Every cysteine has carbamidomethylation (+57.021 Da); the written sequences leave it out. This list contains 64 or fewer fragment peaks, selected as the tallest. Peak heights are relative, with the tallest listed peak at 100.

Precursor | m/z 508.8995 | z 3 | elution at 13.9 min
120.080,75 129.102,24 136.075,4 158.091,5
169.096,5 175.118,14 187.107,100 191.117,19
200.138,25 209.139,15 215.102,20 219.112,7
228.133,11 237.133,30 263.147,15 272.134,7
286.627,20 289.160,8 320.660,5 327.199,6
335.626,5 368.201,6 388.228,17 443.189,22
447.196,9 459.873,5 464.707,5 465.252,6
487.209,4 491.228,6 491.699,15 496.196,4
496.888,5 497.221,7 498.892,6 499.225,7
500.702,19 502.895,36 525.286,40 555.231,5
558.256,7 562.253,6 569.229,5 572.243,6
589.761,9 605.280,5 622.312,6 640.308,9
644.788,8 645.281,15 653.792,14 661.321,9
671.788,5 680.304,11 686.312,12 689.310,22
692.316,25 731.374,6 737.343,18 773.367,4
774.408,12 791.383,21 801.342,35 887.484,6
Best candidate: FAQGLDSKDHVNR + a calcium ion in place of two protons (+37.947 Da) (site open)
Certainty: strong, 90%
Measured neutral mass: 1523.677 Da
Labelled peaks:
mz,ion
120.080,Imm-F
525.286,y4+
502.895,p-H2O+++
237.133,internal HV
443.189,b8++
689.310,y12++
191.117,a2+
500.702,b9++
388.228,y3+
209.139,internal HV-CO
491.699,b9-H2O++
645.281,y11-NH3++
263.147,y4++
175.118,y1+
653.792,y11++
680.304,y12-H2O++
589.761,y10++
640.308,y5+
644.788,y11-H2O++
289.160,y2+
219.112,b2+
272.134,y2-NH3+
320.660,y5++
158.091,y1-NH3+
569.229,b10++
459.873,y12+++
496.196,y8-NH3++

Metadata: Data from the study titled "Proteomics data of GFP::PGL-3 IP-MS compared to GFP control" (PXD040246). The sample was taken from Caenorhabditis elegans. The sample: material: embryos; treatment: heat stress (26 °C); extract: GFP-Trap immunoprecipitation. Peptides were produced with trypsin as the protease. Setup: Orbitrap Exploris 480, HCD.